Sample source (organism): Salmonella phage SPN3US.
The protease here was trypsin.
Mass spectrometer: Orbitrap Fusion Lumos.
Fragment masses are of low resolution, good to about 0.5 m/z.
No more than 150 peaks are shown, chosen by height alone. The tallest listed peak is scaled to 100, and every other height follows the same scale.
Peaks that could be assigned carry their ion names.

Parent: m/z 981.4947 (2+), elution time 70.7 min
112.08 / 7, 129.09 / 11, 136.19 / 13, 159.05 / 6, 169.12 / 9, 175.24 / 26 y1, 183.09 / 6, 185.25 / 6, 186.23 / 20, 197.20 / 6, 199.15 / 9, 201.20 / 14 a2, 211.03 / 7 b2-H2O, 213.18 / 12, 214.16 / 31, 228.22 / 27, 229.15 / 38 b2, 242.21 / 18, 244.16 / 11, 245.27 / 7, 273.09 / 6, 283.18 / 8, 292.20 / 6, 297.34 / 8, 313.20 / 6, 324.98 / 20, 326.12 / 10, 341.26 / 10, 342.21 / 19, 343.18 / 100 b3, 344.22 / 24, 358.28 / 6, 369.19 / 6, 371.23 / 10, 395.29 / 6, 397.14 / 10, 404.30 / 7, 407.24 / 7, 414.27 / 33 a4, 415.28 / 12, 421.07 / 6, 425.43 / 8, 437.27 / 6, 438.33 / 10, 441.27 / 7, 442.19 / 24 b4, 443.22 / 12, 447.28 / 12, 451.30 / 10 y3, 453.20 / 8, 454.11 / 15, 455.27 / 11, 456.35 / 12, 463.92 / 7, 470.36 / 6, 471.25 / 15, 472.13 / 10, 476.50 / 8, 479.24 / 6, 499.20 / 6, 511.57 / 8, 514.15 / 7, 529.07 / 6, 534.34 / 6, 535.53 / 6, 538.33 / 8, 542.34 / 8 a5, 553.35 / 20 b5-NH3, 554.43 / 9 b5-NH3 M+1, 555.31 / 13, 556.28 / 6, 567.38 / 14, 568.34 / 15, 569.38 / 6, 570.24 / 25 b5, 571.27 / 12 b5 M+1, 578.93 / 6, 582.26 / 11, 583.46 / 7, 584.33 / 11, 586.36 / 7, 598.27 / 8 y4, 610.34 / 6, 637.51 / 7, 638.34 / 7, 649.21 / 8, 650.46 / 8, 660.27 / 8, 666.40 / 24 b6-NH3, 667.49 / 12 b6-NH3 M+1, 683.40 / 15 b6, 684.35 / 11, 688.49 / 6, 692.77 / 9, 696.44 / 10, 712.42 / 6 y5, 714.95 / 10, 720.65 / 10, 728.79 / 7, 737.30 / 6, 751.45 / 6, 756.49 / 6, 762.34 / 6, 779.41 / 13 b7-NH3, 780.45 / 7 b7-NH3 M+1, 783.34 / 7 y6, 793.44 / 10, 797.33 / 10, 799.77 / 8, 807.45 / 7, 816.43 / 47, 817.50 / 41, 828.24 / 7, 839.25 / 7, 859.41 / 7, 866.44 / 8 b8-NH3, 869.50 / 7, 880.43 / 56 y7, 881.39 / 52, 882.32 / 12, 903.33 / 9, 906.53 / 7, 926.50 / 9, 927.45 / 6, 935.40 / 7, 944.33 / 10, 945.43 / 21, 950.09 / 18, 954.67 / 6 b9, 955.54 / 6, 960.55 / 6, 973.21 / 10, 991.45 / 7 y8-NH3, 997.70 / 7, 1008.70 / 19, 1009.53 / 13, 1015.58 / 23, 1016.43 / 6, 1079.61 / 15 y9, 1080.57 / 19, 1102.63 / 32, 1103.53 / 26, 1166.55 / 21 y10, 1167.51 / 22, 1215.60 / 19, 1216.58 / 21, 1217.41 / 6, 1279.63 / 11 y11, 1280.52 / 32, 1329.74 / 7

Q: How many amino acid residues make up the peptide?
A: It has 17 residues.

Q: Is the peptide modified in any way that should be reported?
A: Yes, this peptide has oxidation on M14.

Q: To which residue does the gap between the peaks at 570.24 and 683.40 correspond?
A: Observed 113.16, residue mass 113.08, matched to leucine or isoleucine (L/I).

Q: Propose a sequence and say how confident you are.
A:
1. VENVQILSAQPANM[Oxidation]FER (prob. 0.99)

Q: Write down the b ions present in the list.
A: b2, b3, b4, b5, b6 and b9.

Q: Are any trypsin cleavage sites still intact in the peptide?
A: No site was missed.